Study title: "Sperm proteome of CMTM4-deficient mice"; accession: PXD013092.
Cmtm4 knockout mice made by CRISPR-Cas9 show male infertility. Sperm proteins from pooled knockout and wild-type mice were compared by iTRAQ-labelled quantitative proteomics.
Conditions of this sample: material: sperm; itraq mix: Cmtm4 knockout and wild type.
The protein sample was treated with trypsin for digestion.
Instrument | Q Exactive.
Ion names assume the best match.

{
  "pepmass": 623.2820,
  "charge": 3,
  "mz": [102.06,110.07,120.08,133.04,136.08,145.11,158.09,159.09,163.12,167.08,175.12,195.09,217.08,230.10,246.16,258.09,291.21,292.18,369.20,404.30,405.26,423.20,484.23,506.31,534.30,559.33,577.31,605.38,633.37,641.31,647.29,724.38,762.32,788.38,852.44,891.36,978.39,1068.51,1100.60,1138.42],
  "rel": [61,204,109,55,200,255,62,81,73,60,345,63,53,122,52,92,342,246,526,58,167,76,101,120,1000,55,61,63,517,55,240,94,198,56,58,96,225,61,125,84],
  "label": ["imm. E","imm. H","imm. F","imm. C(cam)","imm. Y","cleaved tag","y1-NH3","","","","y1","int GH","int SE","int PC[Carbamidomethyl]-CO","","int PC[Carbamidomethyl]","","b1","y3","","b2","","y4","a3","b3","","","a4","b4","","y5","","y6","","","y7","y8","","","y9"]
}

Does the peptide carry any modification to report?
Affirmative: an iTRAQ 4-plex tag on the N-terminus and carbamidomethylation on C6.

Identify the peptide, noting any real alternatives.
[iTRAQ4plex]-FIEVPC[Carbamidomethyl]SEDYDGHR
Probability: 0.99
Next best: none

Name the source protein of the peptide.
2-oxoglutarate and iron-dependent oxygenase domain-containing protein 3 (Ogfod3, Q9D136), residues 81 to 94.

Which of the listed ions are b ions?
b1, b2, b3 and b4.

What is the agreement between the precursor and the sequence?
Calculated m/z 623.2849 implies an error of -4.6 ppm.